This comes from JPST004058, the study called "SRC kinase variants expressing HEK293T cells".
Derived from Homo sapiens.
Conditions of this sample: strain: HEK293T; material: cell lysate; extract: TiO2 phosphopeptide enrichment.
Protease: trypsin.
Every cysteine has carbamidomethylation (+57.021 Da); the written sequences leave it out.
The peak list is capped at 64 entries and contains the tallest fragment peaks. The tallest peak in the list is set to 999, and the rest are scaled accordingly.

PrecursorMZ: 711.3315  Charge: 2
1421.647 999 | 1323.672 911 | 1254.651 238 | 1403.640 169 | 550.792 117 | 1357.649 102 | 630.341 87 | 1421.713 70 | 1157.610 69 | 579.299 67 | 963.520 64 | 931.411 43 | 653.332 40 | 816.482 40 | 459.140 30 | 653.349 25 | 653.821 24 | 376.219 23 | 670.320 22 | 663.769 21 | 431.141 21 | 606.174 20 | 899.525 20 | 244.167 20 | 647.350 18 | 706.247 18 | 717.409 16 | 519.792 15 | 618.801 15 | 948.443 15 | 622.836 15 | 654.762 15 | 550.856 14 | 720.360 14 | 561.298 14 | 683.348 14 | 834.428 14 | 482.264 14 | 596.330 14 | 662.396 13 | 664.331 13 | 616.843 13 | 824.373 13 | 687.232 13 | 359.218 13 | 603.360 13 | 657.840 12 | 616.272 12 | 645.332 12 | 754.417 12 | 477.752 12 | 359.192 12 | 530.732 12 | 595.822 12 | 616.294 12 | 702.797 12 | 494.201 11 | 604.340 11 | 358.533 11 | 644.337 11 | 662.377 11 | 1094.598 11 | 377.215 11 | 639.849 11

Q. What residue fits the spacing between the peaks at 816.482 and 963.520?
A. Gap of 147.038 observed, consistent with residue mass 147.035 for methionine (M) with oxidation.

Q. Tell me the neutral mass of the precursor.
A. Neutral mass: 1420.648 Da; formula: (m/z − 1.00728) × 2.

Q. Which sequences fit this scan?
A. {"S(ph)PGHM(ox)VILDQTK": "99%"}

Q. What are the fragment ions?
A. precursor at 1421.647, y11 at 1254.651, y9²⁺ at 550.792, y10²⁺ at 579.299, y8 at 963.520, b8 at 931.411, y7 at 816.482, b4 at 459.140, y3 at 376.219, a4 at 431.141, b5 at 606.174, y8-CH4SO at 899.525, y6 at 717.409, y8²⁺ at 482.264, b6-H2O at 687.232, y3-NH3 at 359.192

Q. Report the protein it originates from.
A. SAFB-like transcription modulator (SLTM, Q9NWH9), residues 553 to 564.

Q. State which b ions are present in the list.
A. b4, b5 and b8.

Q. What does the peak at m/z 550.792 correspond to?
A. It is y9²⁺ at m/z 550.792: the last 9 residues (HMVILDQTK), charge 2+.